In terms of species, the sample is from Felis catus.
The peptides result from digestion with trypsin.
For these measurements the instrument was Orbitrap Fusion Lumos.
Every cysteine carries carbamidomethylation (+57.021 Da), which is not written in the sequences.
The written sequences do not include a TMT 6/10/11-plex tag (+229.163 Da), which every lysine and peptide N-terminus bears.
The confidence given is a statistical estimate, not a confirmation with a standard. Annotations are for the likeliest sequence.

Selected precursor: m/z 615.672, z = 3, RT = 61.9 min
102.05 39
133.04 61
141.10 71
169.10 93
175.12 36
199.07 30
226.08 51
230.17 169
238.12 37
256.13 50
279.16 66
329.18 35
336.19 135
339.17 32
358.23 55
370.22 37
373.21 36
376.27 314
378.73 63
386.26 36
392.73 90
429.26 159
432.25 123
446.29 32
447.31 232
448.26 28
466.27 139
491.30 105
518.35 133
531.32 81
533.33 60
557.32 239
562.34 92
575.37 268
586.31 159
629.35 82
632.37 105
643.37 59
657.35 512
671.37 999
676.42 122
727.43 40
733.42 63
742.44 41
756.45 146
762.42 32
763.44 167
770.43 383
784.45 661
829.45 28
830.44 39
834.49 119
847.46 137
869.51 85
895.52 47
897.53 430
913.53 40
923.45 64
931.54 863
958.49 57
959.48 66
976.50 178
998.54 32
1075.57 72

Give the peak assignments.
ion	m/z
y1 +R	175.12
y4 +GIS	432.25
y5 +V	531.32
y6 +T	632.37
y7 +T	733.42
y8 +N	847.46
y9 +E	976.50
y10 +V	1075.57
b5	586.31
b6 +A	657.35
b7 +L	770.43
b8 +V	869.51
b9 +E	998.54
y8-H2O	829.45
y8-NH3	830.44
y9-H2O	958.49
y9-NH3	959.48
a6	629.35
a7	742.44
immonium E	102.05
intact tag	230.17

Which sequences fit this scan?
- ANGGGALVENTTVGISR (99%)